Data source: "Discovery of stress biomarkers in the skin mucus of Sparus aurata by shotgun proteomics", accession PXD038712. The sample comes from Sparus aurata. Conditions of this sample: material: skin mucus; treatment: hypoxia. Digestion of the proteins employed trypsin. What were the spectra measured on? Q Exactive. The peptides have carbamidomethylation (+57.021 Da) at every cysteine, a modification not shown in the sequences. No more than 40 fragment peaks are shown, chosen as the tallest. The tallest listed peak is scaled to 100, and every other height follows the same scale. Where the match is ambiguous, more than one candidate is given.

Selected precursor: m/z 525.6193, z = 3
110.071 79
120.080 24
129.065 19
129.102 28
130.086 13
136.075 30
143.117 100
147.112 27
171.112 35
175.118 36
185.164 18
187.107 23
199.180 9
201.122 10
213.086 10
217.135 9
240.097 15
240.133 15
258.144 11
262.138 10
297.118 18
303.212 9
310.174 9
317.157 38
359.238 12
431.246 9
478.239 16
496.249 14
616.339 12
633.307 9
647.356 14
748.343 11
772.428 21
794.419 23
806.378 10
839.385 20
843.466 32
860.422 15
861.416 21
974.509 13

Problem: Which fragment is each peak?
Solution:
- immonium H, 110.071
- b6²⁺, 317.157
- y1, 175.118
- y9, 843.466
- y8, 772.428
- b5-H2O, 478.239
- int ASV-H2O, 240.133
- b5, 496.249
- y6, 616.339
- y3, 359.238
- int ASV, 258.144
- b6, 633.307

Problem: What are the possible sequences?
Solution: HTASVHVAGVAADALR - very high, 99%

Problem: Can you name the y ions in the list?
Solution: y1, y3, y6, y8 and y9.

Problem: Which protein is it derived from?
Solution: Maestro heat-like repeat family member 1 (mroh1, A0A671WT89), residues 1256 to 1271.

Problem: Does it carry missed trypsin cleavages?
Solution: Missed sites: 0.

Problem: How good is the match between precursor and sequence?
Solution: m/z (calc) = 525.6181; error = +2.3 ppm.